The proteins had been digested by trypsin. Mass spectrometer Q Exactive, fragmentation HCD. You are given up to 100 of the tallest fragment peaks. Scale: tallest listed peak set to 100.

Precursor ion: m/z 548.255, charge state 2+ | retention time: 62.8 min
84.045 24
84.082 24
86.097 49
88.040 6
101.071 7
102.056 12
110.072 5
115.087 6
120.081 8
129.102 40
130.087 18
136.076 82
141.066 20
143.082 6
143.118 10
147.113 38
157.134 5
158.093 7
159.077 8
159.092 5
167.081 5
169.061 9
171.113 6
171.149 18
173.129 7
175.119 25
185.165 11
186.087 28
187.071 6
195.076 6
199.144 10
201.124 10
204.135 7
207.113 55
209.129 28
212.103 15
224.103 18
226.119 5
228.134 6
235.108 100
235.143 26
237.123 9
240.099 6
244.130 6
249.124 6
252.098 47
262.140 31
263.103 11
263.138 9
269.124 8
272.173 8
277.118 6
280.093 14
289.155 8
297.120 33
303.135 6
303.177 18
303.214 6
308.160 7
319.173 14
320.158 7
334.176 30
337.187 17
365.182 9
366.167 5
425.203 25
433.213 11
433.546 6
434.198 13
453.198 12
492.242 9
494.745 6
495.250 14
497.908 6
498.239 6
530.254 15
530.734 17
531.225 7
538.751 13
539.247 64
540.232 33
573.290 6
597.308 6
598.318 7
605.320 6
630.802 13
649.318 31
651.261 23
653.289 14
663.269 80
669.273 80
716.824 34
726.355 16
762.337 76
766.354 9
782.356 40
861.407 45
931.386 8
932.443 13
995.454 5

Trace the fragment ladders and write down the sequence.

The precursor sits at m/z 548.255 with charge 2+, so the neutral mass is 1094.495 Da.

In the y series, reading runs from the C-terminus and begins at water plus a proton (19.018):
y1 175.119: +156.101 = R
y3 319.173: +144.054 = possibly G + S
y4 434.198: +115.025 = D
y6 663.269: +229.071 = possibly D + N
y7 762.337: +99.068 = V
y8 861.407: +99.070 = V
y9 932.443: +71.036 = A
MH+ - last y ion: 163.06 = Y

With a proton (1.007) as the starting point, the b ladder from the N-terminus reads:
b2 235.108: +234.101 = possibly A + Y, or F + S, or H + P
b3 334.176: +99.068 = V

The steps fix YAVV<229.071>D<144.054>R, where a mass stands for residues that they leave open.

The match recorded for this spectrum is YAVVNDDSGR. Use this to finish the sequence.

229.071 = ND (calculated 229.070)
144.054 = SG (calculated 144.053)
The whole peptide comes to 1094.499 Da, against 1094.495 measured.

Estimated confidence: 0.99
Marked peaks:
- Imm-D, 88.040
- Imm-Y, 136.076
- y(1)-NH3+, 158.093
- y(1)+, 175.119
- a(2)+, 207.113
- b(2)+, 235.108
- y(3)+, 319.173
- b(3)+, 334.176
- y(4)+, 434.198
- p-H2O++, 539.247
- y(6)+, 663.269
- y(7)+, 762.337
- y(8)+, 861.407
- y(9)+, 932.443